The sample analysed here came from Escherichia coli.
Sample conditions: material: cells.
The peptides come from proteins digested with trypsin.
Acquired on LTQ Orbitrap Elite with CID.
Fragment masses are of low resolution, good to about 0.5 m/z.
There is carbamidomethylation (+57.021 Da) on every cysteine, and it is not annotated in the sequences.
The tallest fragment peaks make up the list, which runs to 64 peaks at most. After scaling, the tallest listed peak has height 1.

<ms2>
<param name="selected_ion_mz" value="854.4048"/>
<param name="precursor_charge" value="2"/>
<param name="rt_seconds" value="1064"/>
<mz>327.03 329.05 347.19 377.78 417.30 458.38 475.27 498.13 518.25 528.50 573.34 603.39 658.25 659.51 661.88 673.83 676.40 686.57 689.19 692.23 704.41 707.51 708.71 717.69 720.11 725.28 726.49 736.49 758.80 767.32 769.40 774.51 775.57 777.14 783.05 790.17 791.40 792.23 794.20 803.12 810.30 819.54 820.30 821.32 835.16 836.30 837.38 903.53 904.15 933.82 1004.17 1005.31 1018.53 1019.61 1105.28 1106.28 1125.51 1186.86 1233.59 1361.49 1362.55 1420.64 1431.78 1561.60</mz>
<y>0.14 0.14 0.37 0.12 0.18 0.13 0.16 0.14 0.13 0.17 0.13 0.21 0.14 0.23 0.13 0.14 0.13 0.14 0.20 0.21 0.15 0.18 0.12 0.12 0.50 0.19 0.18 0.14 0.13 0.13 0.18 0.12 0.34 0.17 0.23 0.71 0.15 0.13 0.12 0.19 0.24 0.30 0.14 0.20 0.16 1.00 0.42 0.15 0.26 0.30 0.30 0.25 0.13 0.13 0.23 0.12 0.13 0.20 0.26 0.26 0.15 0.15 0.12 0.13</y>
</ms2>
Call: MRECNNQATQQSLK 99%
Modifications: only the fixed ones | Chemical formula: C66H114N24O25S2 | Theoretical neutral mass: 1706.7828 Da | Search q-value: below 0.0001 | Organism: Escherichia coli | Precursor neutral mass: 1706.795 Da | Stretches of unproven order: M1-R2, C4-N6, S12-L13
Assigned peaks:
ion	m/z
y3	347.19
b3	417.30
y4-17 or b7-18^2+	458.38
y4	475.27
y5	603.39
y6	704.41
y7	775.57
y8	903.53
b8	1004.17
b10	1233.59
b11	1361.49
b11 isotope	1362.55
y12	1420.64
b13	1561.60